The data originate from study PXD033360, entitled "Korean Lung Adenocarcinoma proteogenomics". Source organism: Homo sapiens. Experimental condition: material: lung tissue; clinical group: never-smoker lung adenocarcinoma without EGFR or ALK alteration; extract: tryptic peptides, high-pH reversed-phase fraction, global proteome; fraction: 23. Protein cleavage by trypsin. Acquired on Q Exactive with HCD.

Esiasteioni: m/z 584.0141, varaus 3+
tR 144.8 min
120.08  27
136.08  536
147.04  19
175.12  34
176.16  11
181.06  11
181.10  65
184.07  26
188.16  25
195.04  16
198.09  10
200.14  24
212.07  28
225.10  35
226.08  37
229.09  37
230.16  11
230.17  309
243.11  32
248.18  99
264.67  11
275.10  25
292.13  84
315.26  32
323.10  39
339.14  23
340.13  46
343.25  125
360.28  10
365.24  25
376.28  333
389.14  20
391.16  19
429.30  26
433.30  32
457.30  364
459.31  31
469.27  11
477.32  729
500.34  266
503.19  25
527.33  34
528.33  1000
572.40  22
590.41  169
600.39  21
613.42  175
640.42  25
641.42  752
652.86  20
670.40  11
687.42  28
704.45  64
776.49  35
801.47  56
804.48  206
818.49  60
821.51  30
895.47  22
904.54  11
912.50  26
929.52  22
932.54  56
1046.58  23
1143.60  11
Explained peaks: y1 +K[+229.1629] = 376.28 | y2 +T = 477.32 | y3 +L = 590.41 | y4 +N = 704.45 | y5 +N = 818.49 | b1 +[+229.1629]-L = 343.25 | b2 +N = 457.30 | b3 +A = 528.33 | b4 +I = 641.42 | b5 +Y = 804.48 | b6 +Q = 932.54 | b7 +N = 1046.58 | y2-H2O = 459.31 | y2-H2O²⁺ = 230.16 | y3-H2O = 572.40 | y4-NH3 = 687.42 | y5-NH3 = 801.47 | y6-NH3 = 929.52 | b8-NH3 = 1143.60 | a1 = 315.26 | a2 = 429.30 | a3 = 500.34 | a4 = 613.42 | a5 = 776.49 | internal NN = 229.09 | internal QN = 243.11 | internal YQ = 292.13 | imm(Y) = 136.08 | tag ion = 230.17
Hits:
1. [+229.1629]-LNAIYQNNLTK[+229.1629]	99%
Chemical formula: C73[13C]8H134N18[15N]2O22; Monoisotopic mass: 1749.0191 Da; Mass error: +0.8 ppm; Cleavages seen: 10 of 10; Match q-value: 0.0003; Order not fixed by the main ion series: none